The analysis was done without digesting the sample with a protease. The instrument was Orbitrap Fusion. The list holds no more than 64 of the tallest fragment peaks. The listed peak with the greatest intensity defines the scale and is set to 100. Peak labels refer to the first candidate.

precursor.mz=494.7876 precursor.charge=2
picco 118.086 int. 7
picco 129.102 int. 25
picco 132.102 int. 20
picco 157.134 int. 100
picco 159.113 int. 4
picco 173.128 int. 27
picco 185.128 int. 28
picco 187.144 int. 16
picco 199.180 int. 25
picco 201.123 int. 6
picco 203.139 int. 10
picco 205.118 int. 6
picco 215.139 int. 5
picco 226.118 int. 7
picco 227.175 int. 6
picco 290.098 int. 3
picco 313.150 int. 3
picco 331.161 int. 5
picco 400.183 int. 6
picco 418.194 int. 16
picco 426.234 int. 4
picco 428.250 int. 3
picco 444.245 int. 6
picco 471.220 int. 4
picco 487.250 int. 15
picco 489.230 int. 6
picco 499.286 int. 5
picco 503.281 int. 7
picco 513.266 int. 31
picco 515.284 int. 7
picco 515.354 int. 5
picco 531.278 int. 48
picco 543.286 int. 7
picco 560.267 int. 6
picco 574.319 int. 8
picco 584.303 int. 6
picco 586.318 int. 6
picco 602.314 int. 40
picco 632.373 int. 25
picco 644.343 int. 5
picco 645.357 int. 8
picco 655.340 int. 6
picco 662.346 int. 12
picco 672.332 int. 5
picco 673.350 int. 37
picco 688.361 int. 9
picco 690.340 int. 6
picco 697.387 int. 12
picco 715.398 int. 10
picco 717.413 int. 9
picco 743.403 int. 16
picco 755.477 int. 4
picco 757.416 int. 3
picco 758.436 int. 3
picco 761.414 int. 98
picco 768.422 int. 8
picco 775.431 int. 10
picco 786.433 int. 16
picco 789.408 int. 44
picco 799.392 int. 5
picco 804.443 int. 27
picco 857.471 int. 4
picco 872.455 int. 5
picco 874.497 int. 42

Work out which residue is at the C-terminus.
It is leucine or isoleucine (L/I).

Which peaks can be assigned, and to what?
132.102  y1
157.134  a2
185.128  b2
203.139  y2
290.098  int. SSD
313.150  int. SDK-H2O
331.161  int. SDK
418.194  int. SSDK
428.250  int. DKIA
444.245  int. SDKI
515.354  y5
574.319  a6
584.303  b6-H2O
602.314  b6
697.387  b7-H2O
715.398  b7
717.413  y7
758.436  a8
768.422  b8-H2O
786.433  b8
804.443  y8
857.471  b9

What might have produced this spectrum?
ALSSDKIAAL, 85%; alternatively SLNSSILAAL, 15%
More than one sequence is compatible with the scan.

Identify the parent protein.
COMM domain-containing protein 8 (COMMD8, Q9NX08), residues 127 to 136.

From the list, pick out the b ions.
b2, b6, b7, b8 and b9.

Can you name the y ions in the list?
y1, y2, y5, y7 and y8.

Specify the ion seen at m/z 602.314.
The peak at m/z 602.314 is the ion b6, which here means the first 6 residues (ALSSDK), charge 1+.